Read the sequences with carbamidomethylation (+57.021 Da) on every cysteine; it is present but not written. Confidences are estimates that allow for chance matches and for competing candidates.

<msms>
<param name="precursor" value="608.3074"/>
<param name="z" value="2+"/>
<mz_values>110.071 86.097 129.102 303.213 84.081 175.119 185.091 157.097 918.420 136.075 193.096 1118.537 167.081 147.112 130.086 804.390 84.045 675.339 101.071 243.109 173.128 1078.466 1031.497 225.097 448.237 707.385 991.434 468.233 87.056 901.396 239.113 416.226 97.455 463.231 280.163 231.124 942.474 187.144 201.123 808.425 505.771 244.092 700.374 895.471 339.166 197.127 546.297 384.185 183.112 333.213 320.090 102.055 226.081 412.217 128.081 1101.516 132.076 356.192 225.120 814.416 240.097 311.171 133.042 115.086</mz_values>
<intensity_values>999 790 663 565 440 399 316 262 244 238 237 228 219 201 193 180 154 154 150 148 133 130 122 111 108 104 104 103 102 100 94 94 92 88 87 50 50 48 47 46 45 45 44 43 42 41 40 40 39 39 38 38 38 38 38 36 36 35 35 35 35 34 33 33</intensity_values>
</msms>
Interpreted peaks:
  84.045 E-H2O immonium
  84.081 K-NH3 immonium
  86.097 L/I immonium
  87.056 N immonium
  101.071 Q immonium
  102.055 E immonium
  157.097 a2
  167.081 b2-H2O
  175.119 y1
  185.091 b2
  280.163 b3-H2O
  303.213 y2
  412.217 b4
  546.297 y4
  675.339 y5
  901.396 y7-NH3
  918.420 y7
  1031.497 y8
  1101.516 y9-NH3
  1118.537 y9
ID: PSLNEEQDKR
Conf.: fairly confident, 90%
Formula: C49H82N16O20 | Theoretical neutral mass: 1214.5891 Da | Backbone bonds with an ion: 8 of 9 | Neutral mass: 1214.600 Da | Specificity: one end was not made by the enzyme | Residues whose order the peaks leave open: Q7-D8

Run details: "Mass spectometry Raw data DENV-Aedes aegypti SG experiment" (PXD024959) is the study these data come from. Species listed for the study: Aedes aegypti and Dengue virus. Digestion enzyme: trypsin.